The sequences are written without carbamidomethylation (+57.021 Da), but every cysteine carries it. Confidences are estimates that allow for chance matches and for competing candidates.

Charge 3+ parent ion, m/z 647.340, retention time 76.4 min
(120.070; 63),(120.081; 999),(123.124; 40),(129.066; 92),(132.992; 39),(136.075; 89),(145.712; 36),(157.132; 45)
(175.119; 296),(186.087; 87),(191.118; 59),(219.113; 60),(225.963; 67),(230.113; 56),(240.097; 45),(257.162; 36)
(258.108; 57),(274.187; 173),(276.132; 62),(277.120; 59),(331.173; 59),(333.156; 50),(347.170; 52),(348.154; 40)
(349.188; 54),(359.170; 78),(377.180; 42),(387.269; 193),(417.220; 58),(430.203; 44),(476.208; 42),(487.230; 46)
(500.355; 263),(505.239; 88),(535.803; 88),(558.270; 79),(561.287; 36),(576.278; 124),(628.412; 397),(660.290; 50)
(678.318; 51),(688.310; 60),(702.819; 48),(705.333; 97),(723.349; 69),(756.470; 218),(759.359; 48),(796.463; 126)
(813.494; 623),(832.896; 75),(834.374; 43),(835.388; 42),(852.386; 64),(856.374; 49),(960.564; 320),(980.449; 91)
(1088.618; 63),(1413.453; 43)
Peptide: AGTFQAFEQFGQQLLVR
ID confidence: 99%
Not ruled out: n/a
Modifications: none
Chemical formula: C89H134N24O25
Calculated mass: 1938.9952 Da
Share of listed intensity explained: 82%
Bonds covered: 15 of 16
Measured neutral mass: 1938.998 Da
Residues the ladder does not order: A1-G2
Matched peaks: imm F (120.08), b2 (129.07), y1 (175.12), GQ internal (186.09), AF-CO internal (191.12), AF internal (219.11), b3 (230.11), EQ-H2O internal (240.10), y2-NH3 (257.16), EQ internal (258.11), y2 (274.19), FQ internal (276.13), FE internal (277.12), QFG internal (333.16), FQA internal (347.17), AFE internal (348.15), a4 (349.19), b4-H2O (359.17), b4 (377.18), y3 (387.27), b5-H2O (487.23), y4 (500.36), b5 (505.24), b6-H2O (558.27), b6 (576.28), y5 (628.41), b7-H2O (705.33), b7 (723.35), y6 (756.47), y7-NH3 (796.46), y7 (813.49), b8-H2O (834.37), b8 (852.39), y8 (960.56), b9 (980.45), y9 (1088.62)

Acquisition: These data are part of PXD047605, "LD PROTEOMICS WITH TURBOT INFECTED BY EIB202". Sample species: Scophthalmus maximus. The protein sample was treated with trypsin for digestion. Spectra were recorded on Q Exactive HF using HCD fragmentation.